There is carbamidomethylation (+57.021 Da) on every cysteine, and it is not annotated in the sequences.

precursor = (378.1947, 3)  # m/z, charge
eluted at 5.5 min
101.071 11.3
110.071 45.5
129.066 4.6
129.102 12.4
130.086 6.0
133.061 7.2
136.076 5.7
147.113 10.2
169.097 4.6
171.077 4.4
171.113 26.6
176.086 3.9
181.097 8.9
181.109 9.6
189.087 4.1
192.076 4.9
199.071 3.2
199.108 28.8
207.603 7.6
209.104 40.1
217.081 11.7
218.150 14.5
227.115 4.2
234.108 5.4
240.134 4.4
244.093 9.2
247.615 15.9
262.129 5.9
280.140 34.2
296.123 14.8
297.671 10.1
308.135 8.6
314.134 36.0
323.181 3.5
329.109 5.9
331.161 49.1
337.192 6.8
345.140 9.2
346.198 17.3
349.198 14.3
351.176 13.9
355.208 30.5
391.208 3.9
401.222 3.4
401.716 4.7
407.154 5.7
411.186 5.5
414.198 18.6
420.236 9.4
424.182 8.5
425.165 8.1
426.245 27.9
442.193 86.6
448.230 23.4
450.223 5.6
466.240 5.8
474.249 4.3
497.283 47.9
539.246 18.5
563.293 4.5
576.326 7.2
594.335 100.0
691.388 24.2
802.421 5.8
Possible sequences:
#1 PTDQPPAAHAK - 90%
Modified residues: none; Elemental formula: C49H77N15O16; Calculated mass: 1131.5673 Da; Precursor error: -4.4 ppm; Cleavages seen: 9 of 10; Protein's organism: Homo sapiens; Residues whose order the peaks leave open: P1-T2
What each peak is: 147.11 y1, 218.15 y2, 355.21 y3, 426.25 y4, 497.28 y5, 594.34 y6, 297.67 y6++, 691.39 y7, 346.20 y7++, 199.11 b2, 314.13 b3, 442.19 b4, 539.25 b5, 129.10 y1-H2O, 130.09 y1-NH3, 802.42 y8-NH3, 401.72 y8-NH3++, 181.10 b2-H2O, 296.12 b3-H2O, 424.18 b4-H2O, 425.17 b4-NH3, 171.11 a2, 414.20 a4, 169.10 internal PA, 181.11 internal AH-CO, 189.09 internal TD-CO, 199.07 internal TD-H2O, 209.10 internal AH, 217.08 internal TD, 240.13 internal PAA, 244.09 internal DQ, 280.14 internal AAH, 345.14 internal TDQ, 351.18 internal AAHA, 448.23 internal PAAHA, 101.07 immonium Q, 110.07 immonium H

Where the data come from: The sample was obtained from Homo sapiens. The sample: method: Q Exactive, LC-MS/MS. The method of fragmentation was HCD.